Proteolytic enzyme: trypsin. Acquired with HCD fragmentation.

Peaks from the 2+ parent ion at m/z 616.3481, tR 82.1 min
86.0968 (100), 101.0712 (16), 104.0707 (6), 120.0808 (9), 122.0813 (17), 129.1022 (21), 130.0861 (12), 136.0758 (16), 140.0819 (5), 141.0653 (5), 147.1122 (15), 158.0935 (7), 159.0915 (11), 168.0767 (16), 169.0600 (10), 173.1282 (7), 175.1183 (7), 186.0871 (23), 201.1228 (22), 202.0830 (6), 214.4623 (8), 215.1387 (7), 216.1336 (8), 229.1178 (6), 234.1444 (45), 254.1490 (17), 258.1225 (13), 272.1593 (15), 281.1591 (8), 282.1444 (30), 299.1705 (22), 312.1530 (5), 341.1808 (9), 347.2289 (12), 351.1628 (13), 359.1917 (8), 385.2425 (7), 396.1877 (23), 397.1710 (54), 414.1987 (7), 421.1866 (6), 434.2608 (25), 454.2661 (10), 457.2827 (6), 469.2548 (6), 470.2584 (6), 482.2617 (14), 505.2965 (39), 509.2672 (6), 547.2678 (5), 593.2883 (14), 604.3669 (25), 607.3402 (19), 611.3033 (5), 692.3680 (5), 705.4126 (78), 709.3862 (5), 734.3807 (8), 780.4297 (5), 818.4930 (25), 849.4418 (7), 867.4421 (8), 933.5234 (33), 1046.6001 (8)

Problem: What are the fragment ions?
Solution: y1 +K 147.1122; y2 +S 234.1444; y3 +I 347.2289; y4 +S 434.2608; y5 +A 505.2965; y6 +V 604.3669; y7 +T 705.4126; y8 +I 818.4930; y9 +D 933.5234; y10 +L 1046.6001; b2 +QG 186.0871; b3 +L 299.1705; b4 +D 414.1987; y1-H2O 129.1022; y1-NH3 130.0861; y2-H2O 216.1336; b2-H2O 168.0767; b2-NH3 169.0600; b3-H2O 281.1591; b3-NH3 282.1444; b4-H2O 396.1877; b4-NH3 397.1710; b5-H2O 509.2672; b6-NH3 611.3033; b7-H2O 709.3862; b8-H2O 780.4297; a1 101.0712; a2 158.0935; parent-H2O++ 607.3402; TV-CO internal 173.1282; TV internal 201.1228; IT internal 215.1387; LD internal 229.1178; TVA-H2O internal 254.1490; TVA internal 272.1593; TVAS internal 359.1917; ITVA internal 385.2425; immonium L/I 86.0968

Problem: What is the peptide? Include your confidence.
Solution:
1. QGLDITVASISK [firm]

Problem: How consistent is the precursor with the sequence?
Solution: Expected m/z 616.3483; deviation -0.3 ppm.